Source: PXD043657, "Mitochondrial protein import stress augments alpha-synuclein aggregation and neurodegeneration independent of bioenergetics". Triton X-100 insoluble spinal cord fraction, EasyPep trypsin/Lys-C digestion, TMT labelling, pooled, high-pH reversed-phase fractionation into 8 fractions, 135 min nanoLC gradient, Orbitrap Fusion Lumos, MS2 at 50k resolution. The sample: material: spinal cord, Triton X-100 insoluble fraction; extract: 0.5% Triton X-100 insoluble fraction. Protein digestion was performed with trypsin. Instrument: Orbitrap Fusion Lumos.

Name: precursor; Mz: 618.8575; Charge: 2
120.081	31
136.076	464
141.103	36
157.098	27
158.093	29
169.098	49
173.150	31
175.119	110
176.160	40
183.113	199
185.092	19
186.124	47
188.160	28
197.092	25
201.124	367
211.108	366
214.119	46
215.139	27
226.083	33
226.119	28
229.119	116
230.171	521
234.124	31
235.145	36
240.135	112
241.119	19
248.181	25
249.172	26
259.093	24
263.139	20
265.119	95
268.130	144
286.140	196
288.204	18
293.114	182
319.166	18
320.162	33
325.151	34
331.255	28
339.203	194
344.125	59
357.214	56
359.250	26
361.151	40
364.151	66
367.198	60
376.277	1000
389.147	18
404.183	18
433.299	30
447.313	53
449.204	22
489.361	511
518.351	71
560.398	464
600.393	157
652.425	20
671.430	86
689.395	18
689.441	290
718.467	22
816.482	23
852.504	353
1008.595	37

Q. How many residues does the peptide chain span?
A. The peptide is 9 residues long.

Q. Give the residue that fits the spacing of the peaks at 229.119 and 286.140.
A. Measured gap 57.021 versus residue mass 57.021: a match to glycine (G).

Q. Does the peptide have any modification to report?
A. Yes, the peptide has a TMT 6/10/11-plex tag on K9.

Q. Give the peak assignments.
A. 376.277 y1 +K(+229.16) | 489.361 y2 +L | 560.398 y3 +A | 689.441 y4 +E | 852.504 y5 +Y | 1008.595 y7 +GV | 229.119 b2 +EV | 286.140 b3 +G | 359.250 y1-NH3 | 671.430 y4-H2O | 211.108 b2-H2O | 268.130 b3-H2O | 367.198 b4-H2O | 201.124 a2 | 157.098 int(VG) | 235.145 int(VY-CO) | 263.139 int(VY) | 265.119 int(YE-CO) | 293.114 int(YE) | 320.162 int(GVY) | 364.151 int(YEA) | 449.204 int(GVYE) | 136.076 immonium Y | 230.171 tag ion

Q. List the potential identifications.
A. EVGVYEALK(+229.16) (99%)

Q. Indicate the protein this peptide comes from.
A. Malate dehydrogenase, cytoplasmic (Mdh1, P14152), residues 206 to 214.

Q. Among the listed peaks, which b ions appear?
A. b2 and b3.